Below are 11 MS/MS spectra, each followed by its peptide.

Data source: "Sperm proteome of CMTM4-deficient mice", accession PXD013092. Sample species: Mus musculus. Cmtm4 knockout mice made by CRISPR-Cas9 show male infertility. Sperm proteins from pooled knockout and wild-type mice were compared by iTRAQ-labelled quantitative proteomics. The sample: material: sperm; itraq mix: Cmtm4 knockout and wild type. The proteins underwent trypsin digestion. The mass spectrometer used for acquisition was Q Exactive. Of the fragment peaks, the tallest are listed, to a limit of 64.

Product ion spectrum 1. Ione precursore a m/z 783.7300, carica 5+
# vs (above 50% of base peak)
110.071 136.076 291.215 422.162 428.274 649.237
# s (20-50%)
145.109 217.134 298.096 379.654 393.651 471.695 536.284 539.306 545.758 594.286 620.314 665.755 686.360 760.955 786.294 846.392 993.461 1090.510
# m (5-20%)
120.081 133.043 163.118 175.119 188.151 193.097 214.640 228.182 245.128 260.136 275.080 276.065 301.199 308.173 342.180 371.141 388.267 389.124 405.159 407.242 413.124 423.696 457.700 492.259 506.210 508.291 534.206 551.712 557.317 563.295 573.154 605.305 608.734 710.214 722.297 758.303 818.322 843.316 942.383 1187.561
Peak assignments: b4+ 649.237 | y1+ 291.215 | imm H 110.071 | b6++ 422.162 | y2+ 428.274 | imm Y 136.076 | b5++ 393.651 | y7+ 1090.510 | y8++ 594.286 | b10++ 665.755 | y5+ 846.392 | cleaved tag 145.109 | int HC[Carbamidomethyl] 298.096 | b17+++ 760.955 | y7++ 545.758 | y6+ 993.461 | b5+ 786.294 | b7++ 471.695 | int PF-CO 217.134 | y4+ 686.360 | y3-H2O+ 539.306 | b6+ 843.316 | imm C(cam) 133.043 | y3+ 557.317 | b3+ 534.206 | y8+ 1187.561 | b11++ 722.297 | int C[Carbamidomethyl]HC[Carbamidomethyl]D 573.154 | b1+ 260.136 | b7+ 942.383 | y2++ 214.640 | b9++ 608.734 | imm F 120.081 | b8++ 551.712 | int C[Carbamidomethyl]D 276.065 | a3+ 506.210 | y5++ 423.696 | int HC[Carbamidomethyl]D 413.124 | a5+ 758.303 | int C[Carbamidomethyl]N 275.080 | int PF 245.128 | int C[Carbamidomethyl]NN 389.124 | int PFC[Carbamidomethyl] 405.159 | int NNL 342.180
Candidate: [iTRAQ4plex]-DC[Carbamidomethyl]NDHGVC[Carbamidomethyl]NNLQHC[Carbamidomethyl]HC[Carbamidomethyl]DIGYNPPFC[Carbamidomethyl]EEHK[iTRAQ4plex] (prob. 99%)
Error: +0.5 ppm
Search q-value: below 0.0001
From protein: Disintegrin and metalloproteinase domain-containing protein 5 (Adam5, Q3TTE0)

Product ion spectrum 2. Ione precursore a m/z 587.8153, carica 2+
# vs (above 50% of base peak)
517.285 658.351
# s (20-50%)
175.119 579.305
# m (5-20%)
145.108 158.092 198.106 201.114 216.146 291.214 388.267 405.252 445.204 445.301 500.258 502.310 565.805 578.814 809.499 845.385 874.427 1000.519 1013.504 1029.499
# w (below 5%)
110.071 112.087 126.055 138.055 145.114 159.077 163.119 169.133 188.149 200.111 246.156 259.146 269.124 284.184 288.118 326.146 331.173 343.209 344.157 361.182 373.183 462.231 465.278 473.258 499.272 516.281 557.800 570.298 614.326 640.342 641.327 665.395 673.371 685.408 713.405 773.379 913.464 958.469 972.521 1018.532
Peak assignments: y6+ 658.351 | b3+ 517.285 | y1+ 175.119 | p-NH3++ 579.305 | b3-NH3+ 500.258 | cleaved tag 145.108 | p-H2O++ 578.814 | y8+ 874.427 | y1-NH3+ 158.092 | y4-NH3+ 445.204 | b8+ 1000.519 | y6-NH3+ 641.327 | a8+ 972.521 | a5+ 685.408 | b5+ 713.405 | y6-H2O+ 640.342 | y3+ 361.182 | y4+ 462.231 | imm R-NH3 112.087 | y3-NH3+ 344.157 | int TG 159.077 | y7+ 773.379 | b3-H2O+ 499.272 | int TGE 288.118
Candidate: [iTRAQ4plex]-RTDPVTGER (prob. 99%)
Error: -5.4 ppm
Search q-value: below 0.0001
From protein: Adenylate kinase 8 (Ak8, Q32M07)

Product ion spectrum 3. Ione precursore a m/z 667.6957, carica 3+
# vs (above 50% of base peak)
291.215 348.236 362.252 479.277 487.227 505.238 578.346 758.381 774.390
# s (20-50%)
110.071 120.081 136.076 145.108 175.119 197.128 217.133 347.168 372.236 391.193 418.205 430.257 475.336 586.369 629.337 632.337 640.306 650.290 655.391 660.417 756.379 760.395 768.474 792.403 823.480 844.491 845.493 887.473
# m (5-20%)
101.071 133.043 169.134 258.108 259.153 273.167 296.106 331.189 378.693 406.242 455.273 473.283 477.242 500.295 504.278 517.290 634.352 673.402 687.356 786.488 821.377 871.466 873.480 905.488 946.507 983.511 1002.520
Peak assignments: y1+ 291.215 | y2+ 362.252 | b6-H2O+ 774.390 | imm Y 136.076 | y5+ 660.417 | b7-H2O+ 887.473 | cleaved tag 145.108 | y3+ 475.336 | b6+ 792.403 | y4-NH3+ 586.369 | y6+ 823.480 | b2+ 430.257 | y7+ 983.511 | b1+ 331.189 | imm C(cam) 133.043 | b3+ 517.290 | b5-H2O+ 687.356 | imm Q 101.071 | b7+ 905.488
Candidate: [iTRAQ4plex]-WVSSTSLLC[Carbamidomethyl]YGQIAK[iTRAQ4plex] (prob. 99%)
Error: +0.4 ppm
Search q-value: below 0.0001
From protein: Maestro heat-like repeat family member 4 (Mroh4, A0A5F8MPT5)

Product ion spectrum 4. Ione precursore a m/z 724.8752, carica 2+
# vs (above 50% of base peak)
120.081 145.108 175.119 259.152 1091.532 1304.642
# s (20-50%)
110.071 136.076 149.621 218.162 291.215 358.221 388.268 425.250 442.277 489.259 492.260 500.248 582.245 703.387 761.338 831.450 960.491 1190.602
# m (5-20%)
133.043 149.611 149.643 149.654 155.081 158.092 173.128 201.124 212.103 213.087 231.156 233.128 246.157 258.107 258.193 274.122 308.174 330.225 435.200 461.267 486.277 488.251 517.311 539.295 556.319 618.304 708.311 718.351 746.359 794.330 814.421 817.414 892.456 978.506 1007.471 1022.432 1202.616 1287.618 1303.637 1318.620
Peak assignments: b1+ 259.152 | y1+ 175.119 | imm F 120.081 | cleaved tag 145.108 | y9+ 1091.532 | b2+ 358.221 | y4-NH3+ 425.250 | y4+ 442.277 | y10+ 1190.602 | y7+ 831.450 | y8+ 960.491 | b3+ 489.259 | y6+ 703.387 | b4+ 618.304 | y5-NH3+ 539.295 | a2+ 330.225 | int NP 212.103 | y1-NH3+ 158.092 | y7-NH3+ 814.421 | y5+ 556.319 | b5+ 746.359 | a3+ 461.267 | int PG 155.081 | b7+ 1007.471 | a1+ 231.156 | int EQ 258.107
Candidate: [iTRAQ4plex]-NVMEQFNPGLR (prob. 99%)
Error: -0.4 ppm
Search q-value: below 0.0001
From protein: BAR/IMD domain-containing adapter protein 2-like 1 (Baiap2l1, Q9DBJ3)

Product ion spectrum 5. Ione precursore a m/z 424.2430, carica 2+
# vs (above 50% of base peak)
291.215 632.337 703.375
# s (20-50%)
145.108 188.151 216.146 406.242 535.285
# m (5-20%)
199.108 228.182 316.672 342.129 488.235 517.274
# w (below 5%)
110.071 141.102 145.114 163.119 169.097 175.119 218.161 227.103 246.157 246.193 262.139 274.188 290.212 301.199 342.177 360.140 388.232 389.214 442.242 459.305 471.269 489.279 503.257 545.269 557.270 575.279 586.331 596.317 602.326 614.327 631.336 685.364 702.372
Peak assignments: cleaved tag 145.108 | y3-NH3+ 342.177 | y1+ 175.119 | y6+ 602.326 | y5+ 503.257 | a1+ 218.161 | b5+ 586.331 | b4+ 489.279 | b1+ 246.157 | b4-H2O+ 471.269
Candidate: [iTRAQ4plex]-TVGSPSR (prob. 90%)
Error: +3.9 ppm
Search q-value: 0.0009
From protein: Receptor accessory protein 6 (Reep6, D3YTR1)

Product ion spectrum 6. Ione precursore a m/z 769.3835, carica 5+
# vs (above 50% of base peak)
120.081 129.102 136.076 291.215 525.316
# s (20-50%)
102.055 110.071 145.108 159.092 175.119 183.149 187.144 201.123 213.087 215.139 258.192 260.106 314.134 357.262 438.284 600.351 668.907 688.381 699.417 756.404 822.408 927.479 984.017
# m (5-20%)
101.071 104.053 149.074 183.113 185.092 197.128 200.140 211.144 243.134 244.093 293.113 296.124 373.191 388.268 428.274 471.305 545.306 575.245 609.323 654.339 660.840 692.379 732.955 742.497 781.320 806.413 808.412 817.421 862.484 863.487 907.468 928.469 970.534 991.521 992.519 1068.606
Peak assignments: imm Y 136.076 | imm F 120.081 | y1+ 291.215 | y3+ 525.316 | y2+ 438.284 | y4+ 688.381 | imm H 110.071 | b12++ 822.408 | int TL-CO 187.144 | int PD 213.087 | imm E 102.055 | b15++ 984.017 | cleaved tag 145.108 | int TL 215.139 | int PL-CO 183.149 | imm W 159.092 | b14++ 927.479 | b1+ 258.192 | int PDT 314.134 | int PL 211.144 | b10++ 660.840 | int PDT-H2O 296.124 | int DQ 244.093 | b4+ 545.306 | imm Q 101.071 | a3+ 388.268 | b6+ 806.413 | y5+ 817.421 | b22+++ 928.469 | int IE 243.134 | int TL-H2O 197.128 | int EY 293.113 | b5+ 692.379 | int PDTFN 575.245 | int PD-CO 185.092 | b7+ 907.468
Candidate: [iTRAQ4plex]-IASEFNTLYHWHPLLPDTFNIEDQEYSFK[iTRAQ4plex] (prob. 99%)
Error: -1.6 ppm
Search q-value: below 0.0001
From protein: Prostaglandin G/H synthase 2 (Ptgs2, Q05769)

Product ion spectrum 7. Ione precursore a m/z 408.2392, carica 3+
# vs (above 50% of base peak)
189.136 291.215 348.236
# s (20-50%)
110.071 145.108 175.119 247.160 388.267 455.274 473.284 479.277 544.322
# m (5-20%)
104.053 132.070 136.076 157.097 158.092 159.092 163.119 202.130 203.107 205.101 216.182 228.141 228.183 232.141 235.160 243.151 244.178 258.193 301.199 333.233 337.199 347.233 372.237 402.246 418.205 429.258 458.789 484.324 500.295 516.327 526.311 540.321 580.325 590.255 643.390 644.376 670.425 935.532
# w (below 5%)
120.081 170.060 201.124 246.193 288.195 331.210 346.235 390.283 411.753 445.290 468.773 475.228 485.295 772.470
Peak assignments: y2+ 348.236 | y1+ 291.215 | b3-H2O+ 455.274 | cleaved tag 145.108 | y3+ 479.277 | b3+ 473.284 | b4+ 544.322 | b4-H2O+ 526.311 | b2+ 372.237 | y4+ 580.325 | b1+ 244.178 | imm M 104.053 | a4+ 516.327 | a1+ 216.182 | b5+ 643.390 | int VT 201.124 | a3+ 445.290 | y2-NH3+ 331.210
Candidate: [iTRAQ4plex]-VQTAVTMGK[iTRAQ4plex] (prob. 99%)
Error: -3.0 ppm
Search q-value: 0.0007

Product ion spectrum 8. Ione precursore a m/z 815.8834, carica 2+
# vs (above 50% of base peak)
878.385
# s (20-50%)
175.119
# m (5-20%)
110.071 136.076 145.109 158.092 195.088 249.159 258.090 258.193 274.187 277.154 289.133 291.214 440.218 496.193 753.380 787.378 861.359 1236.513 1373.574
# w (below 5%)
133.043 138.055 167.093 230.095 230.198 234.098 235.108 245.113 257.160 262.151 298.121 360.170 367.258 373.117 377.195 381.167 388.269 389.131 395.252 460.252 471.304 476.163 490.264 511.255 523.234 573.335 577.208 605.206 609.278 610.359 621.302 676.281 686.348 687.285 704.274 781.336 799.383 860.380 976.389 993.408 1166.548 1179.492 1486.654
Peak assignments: y7+ 878.385 | y1+ 175.119 | cleaved tag 145.109 | imm H 110.071 | y2+ 274.187 | int HGWD 496.193 | int HG 195.088 | b5+ 753.380 | y10+ 1236.513 | int PC[Carbamidomethyl] 258.090 | y7-NH3+ 861.359 | b1+ 258.193 | y11+ 1373.574 | y1-NH3+ 158.092 | int PC[Carbamidomethyl]MSE 605.206 | a1+ 230.198 | y7-H2O+ 860.380 | int PC[Carbamidomethyl]M 389.131 | int PC[Carbamidomethyl]-CO 230.095 | y8+ 993.408 | y9+ 1179.492 | b2+ 395.252 | int HG-CO 167.093 | int PC[Carbamidomethyl]MS 476.163 | y5+ 621.302 | a2+ 367.258 | int HGW 381.167 | y4+ 490.264 | y2-NH3+ 257.160 | int PC[Carbamidomethyl]MSEV 704.274 | y8-NH3+ 976.389 | y6+ 781.336 | imm C(cam) 133.043 | y11++ 687.285 | int DPC[Carbamidomethyl] 373.117
Candidate: [iTRAQ4plex]-IHGWDPC[Carbamidomethyl]MSEVR (prob. 99%)
Error: +0.5 ppm
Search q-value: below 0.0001
From protein: Predicted gene 4787 (Gm4787, B2RUD9)

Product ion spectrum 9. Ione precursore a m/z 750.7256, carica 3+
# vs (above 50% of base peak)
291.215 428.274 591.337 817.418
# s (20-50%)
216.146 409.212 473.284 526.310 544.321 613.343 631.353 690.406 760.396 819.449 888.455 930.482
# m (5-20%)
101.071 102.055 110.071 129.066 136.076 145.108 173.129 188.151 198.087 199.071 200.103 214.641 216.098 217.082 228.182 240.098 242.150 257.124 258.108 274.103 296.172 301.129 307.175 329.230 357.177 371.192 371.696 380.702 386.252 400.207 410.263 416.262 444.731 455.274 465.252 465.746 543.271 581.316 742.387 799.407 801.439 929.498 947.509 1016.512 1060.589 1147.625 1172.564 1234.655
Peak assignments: y2+ 428.274 | y1+ 291.215 | b8+ 817.418 | y3+ 591.337 | b9+ 888.455 | b5+ 544.321 | b6+ 631.353 | y4+ 690.406 | b5-H2O+ 526.310 | y5+ 819.449 | b7+ 760.396 | b6-H2O+ 613.343 | b4+ 473.284 | y6-NH3+ 930.482 | b1+ 216.146 | b4-H2O+ 455.274 | imm Q 101.071 | b2+ 329.230 | cleaved tag 145.108 | y6+ 947.509 | b7-H2O+ 742.387 | b3+ 386.252 | y2++ 214.641 | y9+ 1234.655 | int QE 258.108 | imm H 110.071 | b10+ 1016.512 | int SE-H2O 199.071 | y7+ 1060.589 | y5-H2O+ 801.439 | y8+ 1147.625 | imm Y 136.076 | int LQ 242.150 | b12-H2O+ 1172.564 | y3++ 296.172 | a1+ 188.151 | y6-H2O+ 929.498 | int QS-H2O 198.087 | int SEG 274.103 | int LQE 371.192 | int AQ 200.103 | int GA 129.066 | y2-H2O+ 410.263 | imm E 102.055 | int GAQ 257.124 | b8-H2O+ 799.407 | y6-NH3++ 465.746 | int YH 301.129 | int SE 217.082 | int QE-H2O 240.098 | int QS 216.098 | int QEV 357.177 | y6-H2O++ 465.252
Candidate: [iTRAQ4plex]-AIGSASEGAQSSLQEVYHK[iTRAQ4plex] (prob. 99%)
Error: +0.8 ppm
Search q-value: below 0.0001
From protein: Proteasome subunit alpha type-5 (Psma5, Q9Z2U1)

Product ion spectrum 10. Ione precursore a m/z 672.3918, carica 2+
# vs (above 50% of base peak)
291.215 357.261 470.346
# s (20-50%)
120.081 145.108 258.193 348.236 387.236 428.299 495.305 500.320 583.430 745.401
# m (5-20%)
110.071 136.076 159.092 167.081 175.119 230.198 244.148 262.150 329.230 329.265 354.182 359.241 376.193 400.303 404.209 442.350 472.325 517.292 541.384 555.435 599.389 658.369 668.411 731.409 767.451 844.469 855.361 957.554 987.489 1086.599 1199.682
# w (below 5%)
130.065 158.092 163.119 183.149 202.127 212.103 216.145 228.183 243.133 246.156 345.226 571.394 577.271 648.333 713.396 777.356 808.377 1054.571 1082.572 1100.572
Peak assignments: y1+ 291.215 | b1+ 258.193 | cleaved tag 145.108 | y2+ 348.236 | y5+ 745.401 | b3+ 500.320 | y3+ 495.305 | b2+ 387.236 | imm F 120.081 | imm Y 136.076 | a1+ 230.198 | y6+ 844.469 | y4+ 658.369 | b4+ 599.389 | y7+ 957.554 | y8+ 1086.599 | b5-H2O+ 668.411 | a2+ 359.241 | a3+ 472.325 | int EL 243.133 | a4+ 571.394
Candidate: [iTRAQ4plex]-LELVSYFGK[iTRAQ4plex] (prob. 99%)
Error: -3.7 ppm
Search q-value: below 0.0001
From protein: 2',3'-cyclic-nucleotide 3'-phosphodiesterase (Cnp, P16330)

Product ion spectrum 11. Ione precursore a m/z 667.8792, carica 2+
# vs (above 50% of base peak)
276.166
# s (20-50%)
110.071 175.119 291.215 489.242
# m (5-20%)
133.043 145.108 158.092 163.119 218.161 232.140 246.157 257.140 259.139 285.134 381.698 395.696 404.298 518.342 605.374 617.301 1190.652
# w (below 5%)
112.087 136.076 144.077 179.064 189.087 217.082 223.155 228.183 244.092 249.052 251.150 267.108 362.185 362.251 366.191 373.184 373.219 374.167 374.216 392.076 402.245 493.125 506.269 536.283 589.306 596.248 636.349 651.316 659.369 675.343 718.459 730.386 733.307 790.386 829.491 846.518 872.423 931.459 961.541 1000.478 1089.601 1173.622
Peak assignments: y1+ 291.215 | b3+ 489.242 | b4+ 617.301 | y4+ 605.374 | cleaved tag 145.108 | y2+ 404.298 | b1+ 246.157 | a1+ 218.161 | y3+ 518.342 | y5+ 718.459 | b5+ 730.386 | y6-NH3+ 829.491 | y6+ 846.518 | b2+ 374.216 | y7+ 961.541 | b7+ 931.459 | p-NH3++ 659.369 | y8+ 1089.601 | a4+ 589.306
Candidate: [iTRAQ4plex]-TQDQISNIK[iTRAQ4plex] (prob. 99%)
Error: -0.5 ppm
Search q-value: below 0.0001
From protein: LIM and SH3 domain protein 1 (Lasp1, Q61792)